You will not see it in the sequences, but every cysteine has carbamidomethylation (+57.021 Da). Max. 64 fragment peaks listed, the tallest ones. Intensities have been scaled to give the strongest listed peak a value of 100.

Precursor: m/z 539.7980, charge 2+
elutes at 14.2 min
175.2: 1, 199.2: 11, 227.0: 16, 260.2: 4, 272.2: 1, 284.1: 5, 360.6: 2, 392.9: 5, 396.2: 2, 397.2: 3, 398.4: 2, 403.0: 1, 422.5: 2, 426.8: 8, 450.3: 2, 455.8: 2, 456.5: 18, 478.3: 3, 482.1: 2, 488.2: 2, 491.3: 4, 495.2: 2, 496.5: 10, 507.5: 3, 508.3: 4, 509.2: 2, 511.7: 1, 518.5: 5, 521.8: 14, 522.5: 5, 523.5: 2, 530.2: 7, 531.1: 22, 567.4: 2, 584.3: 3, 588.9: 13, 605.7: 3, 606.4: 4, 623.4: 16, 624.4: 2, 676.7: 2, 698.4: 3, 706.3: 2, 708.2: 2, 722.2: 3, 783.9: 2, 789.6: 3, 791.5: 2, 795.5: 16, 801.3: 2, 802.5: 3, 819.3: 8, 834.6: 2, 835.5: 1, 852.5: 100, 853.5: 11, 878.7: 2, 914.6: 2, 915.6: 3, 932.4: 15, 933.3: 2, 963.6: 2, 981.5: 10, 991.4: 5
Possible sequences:
- PEGPNQPVIK (confidence 0.99)
Modifications: none
Elemental formula: C48H79N13O15
Matched intensity: 64%
Backbone bonds with an ion: 8 of 9
Neutral mass: 1077.581 Da
Order not shown by the fragments: P7-V8
Labelled peaks:
260.2 y2
584.3 y5
698.4 y6
795.5 y7
852.5 y8
426.8 y8^2
981.5 y9
491.3 y9^2
227.0 b2
284.1 b3
495.2 b5
623.4 b6
819.3 b8
932.4 b9
802.5 b8-NH3
915.6 b9-NH3
199.2 a2
791.5 a8
531.1 prec-H2O^2
624.4 b6 13C
853.5 y8 13C
933.3 b9 13C

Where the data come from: Species in the dataset: Acetobacterium wieringae and Anaerotignum neopropionicum DSM 3847. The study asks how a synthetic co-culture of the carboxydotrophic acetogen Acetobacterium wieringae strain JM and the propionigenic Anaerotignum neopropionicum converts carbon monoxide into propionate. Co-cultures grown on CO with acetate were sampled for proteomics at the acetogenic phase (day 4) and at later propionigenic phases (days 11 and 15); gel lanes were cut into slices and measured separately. Digestion of the proteins employed trypsin. Setup: LTQ Orbitrap, CID. Expect fragment mass errors of up to 0.5 m/z.